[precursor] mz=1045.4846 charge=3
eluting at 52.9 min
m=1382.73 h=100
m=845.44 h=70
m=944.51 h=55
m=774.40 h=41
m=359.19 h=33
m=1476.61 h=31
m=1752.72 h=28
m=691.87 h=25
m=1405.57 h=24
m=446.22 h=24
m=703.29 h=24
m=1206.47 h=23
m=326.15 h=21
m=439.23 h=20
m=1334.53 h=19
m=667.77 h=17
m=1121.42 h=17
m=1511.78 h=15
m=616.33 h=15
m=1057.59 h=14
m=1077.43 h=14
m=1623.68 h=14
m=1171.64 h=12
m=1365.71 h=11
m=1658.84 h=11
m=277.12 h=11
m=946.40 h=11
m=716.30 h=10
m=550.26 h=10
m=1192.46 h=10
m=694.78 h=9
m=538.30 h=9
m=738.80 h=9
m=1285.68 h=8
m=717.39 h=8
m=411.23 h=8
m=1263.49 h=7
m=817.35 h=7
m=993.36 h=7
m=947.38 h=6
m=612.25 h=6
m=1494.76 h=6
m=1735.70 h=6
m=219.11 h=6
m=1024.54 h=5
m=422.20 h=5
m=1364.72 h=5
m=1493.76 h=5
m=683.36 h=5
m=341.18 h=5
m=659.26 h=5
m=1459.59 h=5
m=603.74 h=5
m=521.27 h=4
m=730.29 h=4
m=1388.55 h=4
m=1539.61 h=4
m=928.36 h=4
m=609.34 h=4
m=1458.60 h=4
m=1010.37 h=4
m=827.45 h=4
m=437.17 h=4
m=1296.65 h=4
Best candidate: NVSDYHTEMEQAAFEPNNLVAGTGLSPDK
Match probability: 99%
Molecular formula: C134H204N36O49S; Theoretical neutral mass: 3133.4299 Da; Error: +0.7 ppm; Explained intensity: 87%; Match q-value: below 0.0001; Protein's organism: Frankia alni; Measured neutral mass: 3133.432 Da
Matched peaks: 219.11 [AF internal], 277.12 [FE internal], 326.15 [PNN internal], 341.18 [y3-H2O], 359.19 [y3], 439.23 [PNNL internal], 446.22 [y4], 538.30 [PNNLV internal], 603.74 [b10++], 609.34 [PNNLVA internal], 616.33 [y6], 659.26 [b11-NH3++], 667.77 [b11++], 683.36 [y14-NH3++], 691.87 [y14++], 694.78 [b12-NH3++], 703.29 [b12++], 716.30 [b6], 730.29 [b13-NH3++], 738.80 [b13++], 774.40 [y8], 817.35 [b7], 845.44 [y9], 944.51 [y10], 946.40 [b8], 1057.59 [y11], 1077.43 [b9], 1171.64 [y12], 1206.47 [b10], 1285.68 [y13], 1334.53 [b11], 1364.72 [y14-H2O], 1365.71 [y14-NH3], 1382.73 [y14], 1388.55 [b12-NH3], 1405.57 [b12], 1458.60 [b13-H2O], 1459.59 [b13-NH3], 1476.61 [b13], 1493.76 [y15-H2O], 1494.76 [y15-NH3], 1511.78 [y15], 1623.68 [b14], 1658.84 [y16], 1735.70 [b15-NH3], 1752.72 [b15]

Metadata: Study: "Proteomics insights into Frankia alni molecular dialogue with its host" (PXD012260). The sample was prepared from Frankia alni ACN14a. Recorded for this sample: strain: ACN14a. Protease: trypsin. Note that the instrument was Q Exactive.